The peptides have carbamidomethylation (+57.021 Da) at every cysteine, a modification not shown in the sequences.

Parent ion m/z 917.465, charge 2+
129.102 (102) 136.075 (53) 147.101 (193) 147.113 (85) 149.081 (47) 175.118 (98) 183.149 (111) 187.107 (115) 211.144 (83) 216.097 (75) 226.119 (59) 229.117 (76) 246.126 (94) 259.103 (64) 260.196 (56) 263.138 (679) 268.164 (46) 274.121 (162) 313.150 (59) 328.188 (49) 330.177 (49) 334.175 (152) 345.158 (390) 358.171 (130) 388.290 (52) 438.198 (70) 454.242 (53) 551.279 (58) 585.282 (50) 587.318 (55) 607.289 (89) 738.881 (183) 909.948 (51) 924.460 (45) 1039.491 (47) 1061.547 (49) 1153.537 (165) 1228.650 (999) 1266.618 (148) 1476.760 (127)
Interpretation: VSGNPILNDEEYDKLK
Assignment confidence: very strong
Mods: none | Chemical formula: C80H128N20O29 | Theoretical neutral mass: 1832.9156 Da | Bond coverage: 8 of 15 | Observed mass: 1832.915 Da | Termini: one end was not made by the enzyme | Order not shown by the fragments: V1-S2, G3-N4, P5-I6, N8-D9, E10-D13
Interpreted peaks: 147.11 y1; 260.20 y2; 388.29 y3; 924.46 y7; 1153.54 y9; 1266.62 y10; 1476.76 y12; 738.88 y12^2; 187.11 b2; 358.17 b4; 129.10 y1-18; 226.12 b3-18; 438.20 b5-17; 551.28 b6-17; 330.18 a4; 259.10 internal SGN; 136.08 Y immonium

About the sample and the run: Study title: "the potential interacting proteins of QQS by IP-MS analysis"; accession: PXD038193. Sample organism: Arabidopsis thaliana. Conditions of this sample: material: anthers; time: flower stage 12-15; genotype: wild type; extract: anti-FLAG immunoprecipitation. Cleavage enzyme: trypsin. The spectra come from LTQ, and fragmentation was by HCD.